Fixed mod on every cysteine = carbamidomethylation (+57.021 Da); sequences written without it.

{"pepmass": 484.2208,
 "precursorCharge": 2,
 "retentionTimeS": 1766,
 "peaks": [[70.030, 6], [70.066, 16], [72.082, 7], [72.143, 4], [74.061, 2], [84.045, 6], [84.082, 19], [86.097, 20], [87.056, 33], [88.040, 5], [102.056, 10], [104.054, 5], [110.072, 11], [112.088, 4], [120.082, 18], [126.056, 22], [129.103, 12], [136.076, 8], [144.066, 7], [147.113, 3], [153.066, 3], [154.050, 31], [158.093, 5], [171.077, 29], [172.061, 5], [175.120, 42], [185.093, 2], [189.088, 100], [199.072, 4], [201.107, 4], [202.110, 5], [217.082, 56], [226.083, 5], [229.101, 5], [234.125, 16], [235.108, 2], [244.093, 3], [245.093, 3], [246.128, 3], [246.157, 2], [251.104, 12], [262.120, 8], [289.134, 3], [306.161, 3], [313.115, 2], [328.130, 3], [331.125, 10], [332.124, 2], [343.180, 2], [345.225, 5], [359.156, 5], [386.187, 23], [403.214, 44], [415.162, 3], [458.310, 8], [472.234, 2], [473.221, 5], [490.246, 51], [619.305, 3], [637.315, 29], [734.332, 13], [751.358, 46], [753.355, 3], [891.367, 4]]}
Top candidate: SENFSPMR
How sure: 0.99
Formula: C40H62N12O14S | Calculated monoisotopic mass: 966.4229 Da | Mass error: +4.3 ppm | Bonds covered: 6 of 7 | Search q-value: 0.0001
Matched peaks: 70.07: P immonium, 84.05: E-H2O immonium, 87.06: N immonium, 102.06: E immonium, 104.05: M immonium, 112.09: R-NH3 immonium, 120.08: F immonium, 158.09: y1-NH3, 175.12: y1, 185.09: int. SP, 189.09: a2, 199.07: b2-H2O, 201.11: int. PM-CO, 217.08: b2, 226.08: int. EN-H2O, 229.10: int. PM, 234.13: int. NF-CO, 235.11: int. FS, 244.09: int. EN, 262.12: int. NF, 289.13: y2-NH3, 306.16: y2, 313.12: b3-H2O, 331.13: b3, 386.19: y3-NH3, 403.21: y3, 472.23: y4-H2O, 473.22: y4-NH3, 490.25: y4, 619.31: y5-H2O, 637.32: y5, 734.33: y6-NH3, 751.36: y6

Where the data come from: The study covers Candidatus Kuenenia stuttgartensis and Candidatus Brocadia sapporoensis. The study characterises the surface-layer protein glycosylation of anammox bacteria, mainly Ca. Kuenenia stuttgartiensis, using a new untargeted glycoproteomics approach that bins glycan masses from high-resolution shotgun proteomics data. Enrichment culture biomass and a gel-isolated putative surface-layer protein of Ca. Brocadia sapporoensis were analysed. Conditions of this sample: material: enrichment culture biomass. Enzymatic digestion was performed using trypsin. MS/MS on Q Exactive, fragmentation by HCD.